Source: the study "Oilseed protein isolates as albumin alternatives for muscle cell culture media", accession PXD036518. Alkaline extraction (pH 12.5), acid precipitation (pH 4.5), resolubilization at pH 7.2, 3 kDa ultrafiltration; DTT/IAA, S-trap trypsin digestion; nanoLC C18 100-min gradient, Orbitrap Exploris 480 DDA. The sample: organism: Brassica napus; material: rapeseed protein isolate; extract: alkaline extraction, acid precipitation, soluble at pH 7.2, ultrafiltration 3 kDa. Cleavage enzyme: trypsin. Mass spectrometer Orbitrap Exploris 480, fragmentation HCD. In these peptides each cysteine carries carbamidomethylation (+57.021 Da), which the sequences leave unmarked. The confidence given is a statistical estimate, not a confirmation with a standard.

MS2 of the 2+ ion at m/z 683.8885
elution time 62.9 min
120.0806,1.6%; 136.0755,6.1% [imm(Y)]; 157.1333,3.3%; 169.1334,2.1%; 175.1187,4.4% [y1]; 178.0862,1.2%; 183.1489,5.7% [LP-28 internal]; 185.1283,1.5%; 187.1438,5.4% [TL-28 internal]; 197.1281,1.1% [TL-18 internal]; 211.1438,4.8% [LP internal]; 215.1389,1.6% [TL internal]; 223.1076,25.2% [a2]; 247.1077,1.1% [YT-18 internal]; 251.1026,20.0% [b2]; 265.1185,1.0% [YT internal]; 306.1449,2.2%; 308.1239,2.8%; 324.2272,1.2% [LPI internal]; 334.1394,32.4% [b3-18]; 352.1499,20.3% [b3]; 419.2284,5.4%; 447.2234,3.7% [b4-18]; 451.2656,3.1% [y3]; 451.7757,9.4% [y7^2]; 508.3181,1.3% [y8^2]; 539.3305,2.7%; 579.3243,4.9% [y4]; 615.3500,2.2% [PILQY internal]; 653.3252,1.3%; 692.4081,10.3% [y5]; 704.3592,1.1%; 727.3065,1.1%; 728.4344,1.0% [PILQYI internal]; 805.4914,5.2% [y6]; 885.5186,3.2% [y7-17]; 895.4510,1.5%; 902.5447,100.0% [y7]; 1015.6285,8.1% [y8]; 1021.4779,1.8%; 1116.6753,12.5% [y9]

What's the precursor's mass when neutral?
In daltons, 1365.762, from (m/z − 1.00728) × 2.

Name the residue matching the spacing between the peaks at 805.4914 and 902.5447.
The gap equals 97.0533 and corresponds to proline (P), which has a residue mass of 97.0528.

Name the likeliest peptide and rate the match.
SYTLPILQYIR
Chance of being right: 99%

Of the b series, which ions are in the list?
b2 and b3.

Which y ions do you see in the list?
y1, y3, y4, y5, y6, y7, y8 and y9.